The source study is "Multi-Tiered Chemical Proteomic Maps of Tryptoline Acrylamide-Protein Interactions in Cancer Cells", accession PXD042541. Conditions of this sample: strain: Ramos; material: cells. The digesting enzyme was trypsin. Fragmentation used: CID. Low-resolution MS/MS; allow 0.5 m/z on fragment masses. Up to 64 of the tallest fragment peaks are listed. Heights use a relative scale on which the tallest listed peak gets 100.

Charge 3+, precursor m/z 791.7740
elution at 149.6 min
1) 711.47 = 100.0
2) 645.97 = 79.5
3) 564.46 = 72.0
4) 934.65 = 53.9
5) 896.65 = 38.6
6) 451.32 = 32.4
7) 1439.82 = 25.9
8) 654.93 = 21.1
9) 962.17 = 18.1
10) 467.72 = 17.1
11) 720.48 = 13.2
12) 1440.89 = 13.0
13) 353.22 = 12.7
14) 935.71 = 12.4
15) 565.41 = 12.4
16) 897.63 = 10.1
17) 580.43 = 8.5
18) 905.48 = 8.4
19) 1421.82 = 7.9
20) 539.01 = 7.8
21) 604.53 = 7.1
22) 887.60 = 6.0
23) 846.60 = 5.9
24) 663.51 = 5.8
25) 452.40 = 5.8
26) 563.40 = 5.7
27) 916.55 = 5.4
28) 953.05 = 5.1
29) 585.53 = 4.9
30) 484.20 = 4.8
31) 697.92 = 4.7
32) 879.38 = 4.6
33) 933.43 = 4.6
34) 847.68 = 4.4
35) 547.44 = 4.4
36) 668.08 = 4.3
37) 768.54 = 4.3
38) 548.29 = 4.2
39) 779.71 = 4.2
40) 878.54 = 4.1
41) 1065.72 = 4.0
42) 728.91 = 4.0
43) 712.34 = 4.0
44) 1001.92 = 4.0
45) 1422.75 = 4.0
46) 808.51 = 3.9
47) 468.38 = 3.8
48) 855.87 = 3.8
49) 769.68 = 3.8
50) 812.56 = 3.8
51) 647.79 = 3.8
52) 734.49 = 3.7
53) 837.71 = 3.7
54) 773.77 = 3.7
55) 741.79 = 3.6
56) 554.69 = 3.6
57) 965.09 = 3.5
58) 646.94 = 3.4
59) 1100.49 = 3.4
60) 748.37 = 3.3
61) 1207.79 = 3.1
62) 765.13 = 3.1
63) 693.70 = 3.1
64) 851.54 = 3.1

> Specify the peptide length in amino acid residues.
A total of 16 residues.

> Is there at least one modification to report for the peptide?
Yes, specifically a TMTpro tag on the N-terminus and a TMTpro tag on K16.

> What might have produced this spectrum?
(+304.21)-LEEAMSELTMPSSVLK(+304.21), 0.99

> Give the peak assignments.
451.32: y1, 452.40: y1 isotope, 467.72: y6^2+, 564.46: y2, 565.41: y2 isotope, 604.53: b8^2+, 645.97: b9-H2O^2+, 654.93: b9^2+, 663.51: y3, 711.47: b10-H2O^2+, 720.48: b10^2+, 748.37: y11^2+, 812.56: b12^2+, 837.71: y5, 878.54: b5, 896.65: b14-H2O^2+, 916.55: y6-H2O, 934.65: y6, 935.71: y6 isotope, 953.05: b15-H2O^2+, 962.17: b15^2+, 1065.72: y7, 1207.79: b8, 1439.82: b10, 1440.89: b10 isotope

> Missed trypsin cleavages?
No missed cleavages.

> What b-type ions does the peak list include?
b5, b8, b9, b10, b12 and b15.

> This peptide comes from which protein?
Tetratricopeptide repeat protein 7A (TTC7A, Q9ULT0), residues 685 to 700.

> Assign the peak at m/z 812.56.
Ion b12^2+ is the peak at m/z 812.56: the first 12 residues (LEEAMSELTMPS), charge 2+.